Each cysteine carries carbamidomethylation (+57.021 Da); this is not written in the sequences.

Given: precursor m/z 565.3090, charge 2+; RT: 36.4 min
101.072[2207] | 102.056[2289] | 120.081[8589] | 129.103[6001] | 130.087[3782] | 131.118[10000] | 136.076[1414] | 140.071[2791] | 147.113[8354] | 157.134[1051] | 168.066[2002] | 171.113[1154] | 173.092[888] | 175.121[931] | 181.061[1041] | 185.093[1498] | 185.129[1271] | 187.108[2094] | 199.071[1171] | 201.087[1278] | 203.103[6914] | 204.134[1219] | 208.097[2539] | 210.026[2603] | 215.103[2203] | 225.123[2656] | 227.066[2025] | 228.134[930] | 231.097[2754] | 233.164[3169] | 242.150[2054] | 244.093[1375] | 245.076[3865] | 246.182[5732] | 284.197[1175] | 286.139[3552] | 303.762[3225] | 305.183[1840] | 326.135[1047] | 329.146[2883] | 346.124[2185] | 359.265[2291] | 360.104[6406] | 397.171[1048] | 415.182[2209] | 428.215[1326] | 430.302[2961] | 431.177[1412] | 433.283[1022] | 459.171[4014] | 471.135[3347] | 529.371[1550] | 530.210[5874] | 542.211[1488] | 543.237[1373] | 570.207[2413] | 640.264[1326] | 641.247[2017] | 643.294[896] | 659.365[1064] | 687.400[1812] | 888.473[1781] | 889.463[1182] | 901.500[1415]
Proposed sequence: LQDEDVAIVK
Conf.: secure, 99%
Modified residues: none; Formula: C49H84N12O18; Calculated mass: 1128.6027 Da; Explained intensity: 25%; Bond coverage: 6 of 9; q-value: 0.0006; Order not shown by the fragments: L1-Q2, D3-D5
What each peak is: [(101.07, "Imm-Q"), (102.06, "Imm-E"), (129.10, "y1-18"), (130.09, "y1-17"), (147.11, "y1"), (225.12, "b2-17"), (242.15, "b2"), (246.18, "y2"), (359.27, "y3"), (430.30, "y4"), (529.37, "y5"), (888.47, "y8")]

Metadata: Organism(s): Drosophila melanogaster. Sample details: extract: affinity pull-down. Proteolytic enzyme: trypsin. Spectra were recorded on Q Exactive using HCD fragmentation.